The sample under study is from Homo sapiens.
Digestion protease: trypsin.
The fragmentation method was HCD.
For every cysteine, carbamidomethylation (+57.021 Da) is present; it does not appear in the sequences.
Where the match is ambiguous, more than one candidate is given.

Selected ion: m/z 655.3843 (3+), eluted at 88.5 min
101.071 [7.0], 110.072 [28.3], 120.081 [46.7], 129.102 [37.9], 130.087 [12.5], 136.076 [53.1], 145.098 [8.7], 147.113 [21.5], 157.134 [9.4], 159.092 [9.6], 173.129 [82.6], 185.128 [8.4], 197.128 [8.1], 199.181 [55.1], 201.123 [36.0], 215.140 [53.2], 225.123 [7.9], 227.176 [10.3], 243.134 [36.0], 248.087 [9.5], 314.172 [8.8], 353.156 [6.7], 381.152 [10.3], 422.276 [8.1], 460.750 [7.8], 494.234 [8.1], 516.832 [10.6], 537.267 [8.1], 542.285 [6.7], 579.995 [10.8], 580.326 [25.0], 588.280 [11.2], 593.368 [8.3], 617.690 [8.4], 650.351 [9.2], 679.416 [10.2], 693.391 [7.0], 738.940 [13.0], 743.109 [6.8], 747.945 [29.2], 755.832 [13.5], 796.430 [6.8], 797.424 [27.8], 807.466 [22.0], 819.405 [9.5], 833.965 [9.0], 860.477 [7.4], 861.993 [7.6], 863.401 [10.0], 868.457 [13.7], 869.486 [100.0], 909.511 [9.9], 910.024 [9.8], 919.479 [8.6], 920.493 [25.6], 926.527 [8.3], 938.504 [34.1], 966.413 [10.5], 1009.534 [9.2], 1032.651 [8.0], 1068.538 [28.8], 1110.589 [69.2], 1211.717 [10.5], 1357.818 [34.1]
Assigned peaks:
147.113  y1
422.276  y3
1032.651  y8
516.832  y8++
1357.818  y11
679.416  y11++
747.945  y12++
833.965  y14++
869.486  y15++
579.995  y15+++
617.690  y16+++
227.176  b2
909.511  b16++
129.102  y1-H2O
130.087  y1-NH3
738.940  y12-H2O++
860.477  y15-H2O++
199.181  a2
381.152  AGDH internal
110.072  imm(H)
120.081  imm(F)
Top candidate: LLAGDHPIDLLLRDFKK, probability 99%
PTMs: none | Formula: C91H150N24O24 | Theoretical neutral mass: 1963.1255 Da | Error: +2.8 ppm | Intensity explained: 39% | Bond coverage: 8 of 16 | Stretches of unproven order: G4-D5, P7-D9, L10-D14, F15-K16